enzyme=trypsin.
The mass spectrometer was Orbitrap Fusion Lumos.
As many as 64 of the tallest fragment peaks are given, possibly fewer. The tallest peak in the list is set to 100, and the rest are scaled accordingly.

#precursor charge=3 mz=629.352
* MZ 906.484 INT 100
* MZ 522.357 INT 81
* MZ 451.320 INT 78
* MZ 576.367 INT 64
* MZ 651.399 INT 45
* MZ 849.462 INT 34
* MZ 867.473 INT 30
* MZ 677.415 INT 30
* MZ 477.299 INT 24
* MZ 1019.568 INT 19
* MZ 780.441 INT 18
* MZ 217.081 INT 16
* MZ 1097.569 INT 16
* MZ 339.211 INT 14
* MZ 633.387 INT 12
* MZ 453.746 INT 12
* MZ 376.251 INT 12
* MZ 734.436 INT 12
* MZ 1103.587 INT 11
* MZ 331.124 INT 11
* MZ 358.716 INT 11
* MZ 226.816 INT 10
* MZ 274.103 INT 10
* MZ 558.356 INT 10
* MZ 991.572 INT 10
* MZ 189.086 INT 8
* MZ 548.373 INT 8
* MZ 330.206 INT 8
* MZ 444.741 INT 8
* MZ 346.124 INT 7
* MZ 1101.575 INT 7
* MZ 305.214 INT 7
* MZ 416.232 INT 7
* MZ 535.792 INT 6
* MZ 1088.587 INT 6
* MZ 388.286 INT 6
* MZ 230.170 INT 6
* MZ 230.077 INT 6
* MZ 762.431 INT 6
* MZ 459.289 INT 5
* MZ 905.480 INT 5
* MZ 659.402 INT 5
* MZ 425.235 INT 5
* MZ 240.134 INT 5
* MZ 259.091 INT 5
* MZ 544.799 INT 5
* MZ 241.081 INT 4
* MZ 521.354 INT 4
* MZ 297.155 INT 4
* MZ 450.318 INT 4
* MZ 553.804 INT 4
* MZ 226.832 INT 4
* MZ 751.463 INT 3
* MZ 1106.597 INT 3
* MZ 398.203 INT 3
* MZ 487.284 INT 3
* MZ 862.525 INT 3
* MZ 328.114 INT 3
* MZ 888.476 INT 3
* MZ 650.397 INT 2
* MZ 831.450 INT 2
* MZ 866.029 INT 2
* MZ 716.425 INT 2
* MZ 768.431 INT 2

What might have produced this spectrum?
- [TMTpro]-ATVTGDGLSQ[Deamidated]EAK[TMTpro] (prob. 99%)

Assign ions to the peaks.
{"internal SQ[Deamidated]-CO": 189.086, "internal SQ[Deamidated]": 217.081, "internal GDG": 230.077, "internal Q[Deamidated]E-H2O": 241.081, "internal Q[Deamidated]E": 259.091, "internal TGD": 274.103, "tag ion": 305.214, "internal SQ[Deamidated]E-H2O": 328.114, "internal TGDG": 331.124, "internal SQ[Deamidated]E": 346.124, "b1": 376.251, "y5-H2O++": 425.235, "y1": 451.320, "b2-H2O": 459.289, "b2": 477.299, "y2": 522.357, "a3": 548.373, "b3-H2O": 558.356, "b3": 576.367, "y3-H2O": 633.387, "y3": 651.399, "b4-H2O": 659.402, "b4": 677.415, "b5-H2O": 716.425, "b5": 734.436, "y4-H2O": 762.431, "y4": 780.441, "b6-H2O": 831.450, "b6": 849.462, "y5": 867.473, "b7-H2O": 888.476, "b7": 906.484, "a8": 991.572, "b8": 1019.568, "b9-H2O": 1088.587, "b9": 1106.597}

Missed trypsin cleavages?
There are none.

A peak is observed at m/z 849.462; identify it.
m/z 849.462 is labelled b6, which refers to the first 6 residues (ATVTGD), charge 1+.

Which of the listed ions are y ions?
y1, y2, y3, y4 and y5.

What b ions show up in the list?
b1, b2, b3, b4, b5, b6, b7, b8 and b9.